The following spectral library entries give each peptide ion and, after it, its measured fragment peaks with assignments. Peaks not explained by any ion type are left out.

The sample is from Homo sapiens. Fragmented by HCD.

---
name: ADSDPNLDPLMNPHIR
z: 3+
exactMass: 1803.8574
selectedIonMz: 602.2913
mz: [110.071,159.076,175.119,183.149,184.107,185.055,187.071,200.139,203.066,211.143,212.103,228.134,235.118,256.092,261.660,274.103,288.202,325.186,326.171,371.120,389.130,440.213,489.270,522.314,546.783,636.357,708.877,767.396,880.479,977.534,1092.563,1205.635]
int: [1191,4143,2002,1379,706,1315,6738,706,2369,1074,6689,1058,1643,1086,1470,1237,867,1897,723,1454,1367,6440,3989,5791,916,4307,1804,3418,1063,10000,1995,942]
assignment: ["Imm-H","a2","y1","int. PL-CO","int. PN-CO","int. DS-H2O","b2","int. NL-CO","int. DS","int. PL","int. PN","int. NL","int. PH","b3-H2O","y4++","b3","y2","int. PNL","int. LDP","b4-H2O","b4","int. DPNL","y8++","y4","y9++","y5","y12++","y6","y7","y8","y9","y10"]
Confidence in the match: very strong

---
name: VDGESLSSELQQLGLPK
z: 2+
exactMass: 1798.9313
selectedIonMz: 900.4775
mz: [102.055,129.102,130.086,147.113,173.128,187.071,187.108,201.123,215.102,217.081,226.154,244.166,272.123,274.103,302.098,357.250,401.167,414.273,527.353,783.464,896.549,1112.612,1199.657,1312.735]
int: [726,4115,502,2295,754,1776,613,768,1102,523,1016,10000,949,1030,1086,991,522,3636,1692,647,2489,2274,5199,862]
assignment: ["Imm-E","y1-H2O","y1-NH3","y1","int. SL-CO","int. GE","a2","int. SL","b2","int. ES","y2-H2O","y2","b3","int. GES","int. DGE","y3","b4","y4","y5","y7","y8","y10","y11","y12"]
Confidence in the match: very strong

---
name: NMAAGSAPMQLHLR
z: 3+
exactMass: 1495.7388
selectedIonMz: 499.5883
mz: [115.087,129.066,143.082,175.120,198.088,216.099,218.096,229.065,246.091,287.134,288.203,300.102,317.129,399.229,425.261,447.753,483.271,538.346,555.298,590.821,666.406,720.389,797.454,894.501,965.543,1109.606]
int: [382,819,669,1616,1818,357,3073,490,3520,384,1334,527,2193,400,1575,7840,724,576,1626,670,1795,667,495,10000,1655,527]
assignment: ["int. AA-CO","int. AG","int. AA","y1","int. AGS-H2O","int. AGS","a2","b2-NH3","b2","int. AAGS","y2","b3-NH3","b3","y6++","y3","y7++","y8++","y4","y10++","y11++","y5","int. PMQLHL","y6","y7","y8","y10"]
Confidence in the match: very strong

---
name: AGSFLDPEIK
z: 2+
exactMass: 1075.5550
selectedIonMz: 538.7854
mz: [120.081,129.066,129.102,130.086,145.061,147.113,188.103,198.087,199.107,207.113,216.098,217.098,227.102,233.165,235.108,242.186,260.197,261.160,324.119,340.187,342.129,345.155,371.229,376.187,389.239,455.214,458.240,468.282,486.292,494.261,573.263,583.311,601.319,714.403,861.472,948.502,1005.524]
int: [2418,721,858,520,276,852,168,688,256,2637,867,276,1831,614,696,455,3293,253,179,1198,755,445,384,195,204,515,187,266,10000,182,171,167,1915,2822,833,242,191]
assignment: ["Imm-F","b2","y1-H2O","y1-NH3","int. GS","y1","a3","b3-H2O","int. PE-CO","int. SF-CO","b3","int. SF-H2O","int. PE","int. FL-CO","int. SF","y2-H2O","y2","int. FL","int. DPE-H2O","int. PEI","int. DPE","b4-H2O","y3-H2O","int. FLD","y3","int. LDPE","b5-H2O","y4-H2O","y4","y9-H2O++","b6-H2O","y5-H2O","y5","y6","y7","y8","y9"]
Confidence in the match: very strong

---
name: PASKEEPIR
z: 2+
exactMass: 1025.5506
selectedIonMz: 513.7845
mz: [141.102,158.093,169.097,175.119,216.135,256.130,385.257,420.734,429.738,465.257,495.262,504.779,642.309,643.342,771.440,858.469]
int: [4392,520,4130,2724,2411,2692,4119,653,6212,5205,616,2538,809,8678,2021,10000]
assignment: ["a2","y1-NH3","b2","y1","int. SK","b3","y3","y7-H2O++","y7++","y8++","b5-H2O","parent-H2O++","b6","y5","y6","y7"]
Confidence in the match: very strong